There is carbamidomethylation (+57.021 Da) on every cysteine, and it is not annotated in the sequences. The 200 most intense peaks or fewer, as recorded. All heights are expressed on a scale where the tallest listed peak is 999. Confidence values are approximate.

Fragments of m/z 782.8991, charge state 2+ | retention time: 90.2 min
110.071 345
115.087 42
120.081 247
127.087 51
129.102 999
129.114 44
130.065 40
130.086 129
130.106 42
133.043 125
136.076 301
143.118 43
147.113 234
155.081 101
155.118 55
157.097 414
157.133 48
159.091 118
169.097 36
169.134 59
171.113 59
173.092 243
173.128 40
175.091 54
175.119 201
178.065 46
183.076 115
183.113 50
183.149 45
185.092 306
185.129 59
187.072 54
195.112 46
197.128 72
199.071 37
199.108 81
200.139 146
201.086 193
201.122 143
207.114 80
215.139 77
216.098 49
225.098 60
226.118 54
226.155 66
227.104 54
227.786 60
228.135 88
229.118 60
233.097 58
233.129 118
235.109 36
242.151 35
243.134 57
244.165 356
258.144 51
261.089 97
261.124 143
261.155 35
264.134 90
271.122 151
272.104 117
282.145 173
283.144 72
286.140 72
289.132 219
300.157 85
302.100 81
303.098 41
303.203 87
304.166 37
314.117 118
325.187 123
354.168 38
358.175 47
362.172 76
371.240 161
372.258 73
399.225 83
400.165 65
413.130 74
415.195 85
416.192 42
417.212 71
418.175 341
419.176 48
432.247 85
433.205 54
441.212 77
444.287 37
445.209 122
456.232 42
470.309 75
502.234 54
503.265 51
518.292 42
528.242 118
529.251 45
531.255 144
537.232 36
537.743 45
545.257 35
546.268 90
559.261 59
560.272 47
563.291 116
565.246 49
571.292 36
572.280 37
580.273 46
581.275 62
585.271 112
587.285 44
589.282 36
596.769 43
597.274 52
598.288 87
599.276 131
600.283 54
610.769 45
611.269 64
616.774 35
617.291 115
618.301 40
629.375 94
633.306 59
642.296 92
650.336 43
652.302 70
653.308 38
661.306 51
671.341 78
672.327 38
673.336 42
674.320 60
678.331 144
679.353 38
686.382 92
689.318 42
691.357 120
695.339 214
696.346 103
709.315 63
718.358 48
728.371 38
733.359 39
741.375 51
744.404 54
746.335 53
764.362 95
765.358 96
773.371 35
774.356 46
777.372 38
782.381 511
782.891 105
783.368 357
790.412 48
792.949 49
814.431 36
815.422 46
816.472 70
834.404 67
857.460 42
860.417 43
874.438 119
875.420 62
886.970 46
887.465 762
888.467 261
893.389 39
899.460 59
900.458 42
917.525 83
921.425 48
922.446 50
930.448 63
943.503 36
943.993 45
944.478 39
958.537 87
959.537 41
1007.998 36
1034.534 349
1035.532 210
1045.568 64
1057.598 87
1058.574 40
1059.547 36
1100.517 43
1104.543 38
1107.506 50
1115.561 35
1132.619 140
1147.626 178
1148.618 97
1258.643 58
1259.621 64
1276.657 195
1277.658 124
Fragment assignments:
m/z 147.113: y1
m/z 303.203: y3
m/z 432.247: y4
m/z 563.291: y5
m/z 691.357: y6
m/z 790.412: y7
m/z 887.465: y8
m/z 1034.534: y9
m/z 1147.626: y10
m/z 1276.657: y11
m/z 289.132: b2
m/z 418.175: b3
m/z 531.255: b4
m/z 678.331: b5
m/z 874.438: b7
m/z 129.102: y1-18
m/z 130.086: y1-17
m/z 546.268: y5-17
m/z 673.336: y6-18
m/z 674.320: y6-17
m/z 773.371: y7-17
m/z 1258.643: y11-18
m/z 1259.621: y11-17
m/z 271.122: b2-18
m/z 272.104: b2-17
m/z 400.165: b3-18
m/z 661.306: b5-17
m/z 133.043: a1
m/z 503.265: a4
m/z 650.336: a5
m/z 782.891: precursor^2
m/z 286.140: internal EGV
m/z 325.187: internal PVQ
m/z 585.271: internal PVQME
m/z 642.296: internal PVQMEG
m/z 120.081: F immonium
m/z 419.176: b3 iso1
m/z 888.467: y8 iso1
m/z 1035.532: y9 iso1
m/z 1277.658: y11 iso1
Possible identities: {"CKELFPVQMEGVK": 0.99}
Mods: only the fixed ones | Molecular formula: C69H113N17O20S2 | Mass error: +3.0 ppm | Cleavages seen: 10 of 12 | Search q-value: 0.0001 | Organism: Mus musculus | Residues the ladder does not order: C1-K2, G11-V12
Further peaks fit a co-eluting peptide: EAMEDGEIDGNKVTLDWAKPK, 3+, precursor 782.71. Ions: b2 201.086, y2 244.165, y3 372.258, y5 629.375, y6 744.404, y8 958.537, y9 1057.598

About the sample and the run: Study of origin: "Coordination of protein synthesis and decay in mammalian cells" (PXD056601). This one is from Mus musculus. Digestion enzyme: trypsin. Instrument: Orbitrap Exploris 480; fragmentation: HCD.